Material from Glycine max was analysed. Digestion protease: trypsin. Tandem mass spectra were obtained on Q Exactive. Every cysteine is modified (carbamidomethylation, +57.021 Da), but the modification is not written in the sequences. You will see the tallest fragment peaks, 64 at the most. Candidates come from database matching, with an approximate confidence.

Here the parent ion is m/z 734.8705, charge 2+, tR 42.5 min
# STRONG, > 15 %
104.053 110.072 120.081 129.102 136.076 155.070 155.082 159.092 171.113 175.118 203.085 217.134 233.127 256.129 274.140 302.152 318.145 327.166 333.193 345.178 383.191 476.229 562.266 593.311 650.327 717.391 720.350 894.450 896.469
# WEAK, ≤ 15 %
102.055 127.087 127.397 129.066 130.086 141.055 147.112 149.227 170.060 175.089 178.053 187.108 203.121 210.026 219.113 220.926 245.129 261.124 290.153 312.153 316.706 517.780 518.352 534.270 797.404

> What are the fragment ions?
Imm-M = 104.053, Imm-F = 120.081, int(GP-28) = 127.087, y1-18 = 129.102, y1-17 = 130.086, Imm-Y = 136.076, y1 = 147.112, int(GP) = 155.082, Imm-W = 159.092, int(VA) = 171.113, int(AM-28) = 175.089, int(SV) = 187.108, int(AM) = 203.085, int(PF-28) = 217.134, int(PY-28) = 233.127, int(PF) = 245.129, b3-18 = 256.129, int(PY) = 261.124, b3 = 274.140, int(VAM) = 302.152, int(GPY) = 318.145, b4-18 = 327.166, y2 = 333.193, b4 = 345.178, int(PFGPY) = 562.266, y4 = 593.311, y5 = 650.327, y6 = 797.404, y7 = 894.450

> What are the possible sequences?
SSVAMVPFGPYWK
Conf.: firm

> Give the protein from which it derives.
2-hydroxyisoflavanone synthase (IFS2, Q9SWR5), residues 117 to 129; number of other genes with the same peptide: 3.

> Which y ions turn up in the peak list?
y1, y2, y4, y5, y6 and y7.

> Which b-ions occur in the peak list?
b3 and b4.

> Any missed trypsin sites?
No, none.